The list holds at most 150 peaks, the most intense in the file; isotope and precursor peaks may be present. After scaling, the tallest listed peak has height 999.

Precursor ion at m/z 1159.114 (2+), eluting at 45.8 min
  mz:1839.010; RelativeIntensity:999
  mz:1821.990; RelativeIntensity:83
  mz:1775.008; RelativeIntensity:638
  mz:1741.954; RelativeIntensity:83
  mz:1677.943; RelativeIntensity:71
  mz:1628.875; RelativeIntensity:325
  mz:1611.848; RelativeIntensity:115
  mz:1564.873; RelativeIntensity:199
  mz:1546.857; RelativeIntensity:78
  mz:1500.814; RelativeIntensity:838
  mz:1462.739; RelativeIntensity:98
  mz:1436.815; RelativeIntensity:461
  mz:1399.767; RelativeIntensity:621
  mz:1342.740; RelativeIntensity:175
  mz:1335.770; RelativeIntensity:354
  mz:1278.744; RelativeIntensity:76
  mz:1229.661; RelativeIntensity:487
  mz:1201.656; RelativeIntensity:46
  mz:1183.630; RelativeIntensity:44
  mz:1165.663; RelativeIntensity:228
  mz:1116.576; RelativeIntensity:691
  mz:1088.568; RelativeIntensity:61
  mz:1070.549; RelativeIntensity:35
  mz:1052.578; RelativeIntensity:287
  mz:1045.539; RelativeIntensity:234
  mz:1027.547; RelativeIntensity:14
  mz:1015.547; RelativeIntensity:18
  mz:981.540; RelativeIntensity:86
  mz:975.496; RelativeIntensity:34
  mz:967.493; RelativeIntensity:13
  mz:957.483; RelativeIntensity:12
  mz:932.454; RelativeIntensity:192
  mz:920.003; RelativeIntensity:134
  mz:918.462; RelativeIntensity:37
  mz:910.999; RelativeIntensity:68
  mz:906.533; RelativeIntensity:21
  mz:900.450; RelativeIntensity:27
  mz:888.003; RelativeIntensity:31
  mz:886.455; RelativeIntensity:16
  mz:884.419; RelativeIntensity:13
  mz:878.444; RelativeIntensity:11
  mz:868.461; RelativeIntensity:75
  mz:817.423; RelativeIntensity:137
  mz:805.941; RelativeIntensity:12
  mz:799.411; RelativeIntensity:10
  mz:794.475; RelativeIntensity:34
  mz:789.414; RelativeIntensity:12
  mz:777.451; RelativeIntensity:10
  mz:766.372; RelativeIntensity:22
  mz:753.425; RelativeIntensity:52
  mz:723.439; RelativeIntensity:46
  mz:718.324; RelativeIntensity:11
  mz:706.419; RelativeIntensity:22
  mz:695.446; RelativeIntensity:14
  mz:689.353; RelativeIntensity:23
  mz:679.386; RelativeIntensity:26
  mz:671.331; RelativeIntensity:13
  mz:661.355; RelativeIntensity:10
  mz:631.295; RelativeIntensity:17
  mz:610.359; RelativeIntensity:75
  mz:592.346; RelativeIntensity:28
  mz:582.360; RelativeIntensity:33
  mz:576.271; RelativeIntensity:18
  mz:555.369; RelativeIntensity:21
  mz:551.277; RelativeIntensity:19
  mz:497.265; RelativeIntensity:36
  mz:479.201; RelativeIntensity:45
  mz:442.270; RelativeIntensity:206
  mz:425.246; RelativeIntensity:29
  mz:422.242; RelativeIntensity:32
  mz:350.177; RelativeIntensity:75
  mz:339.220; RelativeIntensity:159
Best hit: SVYEPLQTGLIAIDS(+27.99)M(+15.99)IPIGR [0.90]
Molecular formula: C103H169N25O33S; Matched intensity: 88%; Taxon: Arabidopsis thaliana; Measured neutral mass: 2316.213 Da; Stretches of unproven order: S1-Y3, S15-M16, I17-R21
Ion assignments:
555.37: y5
932.45: y8
1045.54: y9
1116.58: y10
1229.66: y11
1342.74: y12
1399.77: y13
1628.88: y15
1741.95: y16
1839.01: y17
920.00: y17++
350.18: b3
576.27: b5
689.35: b6
817.42: b7
918.46: b8
975.50: b9
1088.57: b10
1201.66: b11
1500.81: b14
425.25: y4-NH3
753.43: y7-CH4SO
868.46: y8-CH4SO
981.54: y9-CH4SO
1027.55: y9-H2O
1052.58: y10-CH4SO
1165.66: y11-CH4SO
1278.74: y12-CH4SO
1335.77: y13-CH4SO
1436.82: y14-CH4SO
1564.87: y15-CH4SO
1611.85: y15-NH3
805.94: y15-H2O++
1775.01: y17-CH4SO
1821.99: y17-NH3
911.00: y17-H2O++
671.33: b6-H2O
799.41: b7-H2O
900.45: b8-H2O
957.48: b9-H2O
1070.55: b10-H2O
1183.63: b11-H2O
661.36: a6
789.41: a7
610.36: internal PLQTGL

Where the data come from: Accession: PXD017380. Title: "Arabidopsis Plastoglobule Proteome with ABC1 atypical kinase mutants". Species: Arabidopsis thaliana. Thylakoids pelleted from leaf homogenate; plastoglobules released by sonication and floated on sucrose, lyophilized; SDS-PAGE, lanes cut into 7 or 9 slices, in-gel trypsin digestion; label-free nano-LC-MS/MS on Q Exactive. Sample conditions: strain: Col-0; time: 2.5 weeks growth; medium: soil, 16 hour photoperiod. The sample was digested using trypsin. Spectrometer: Q Exactive.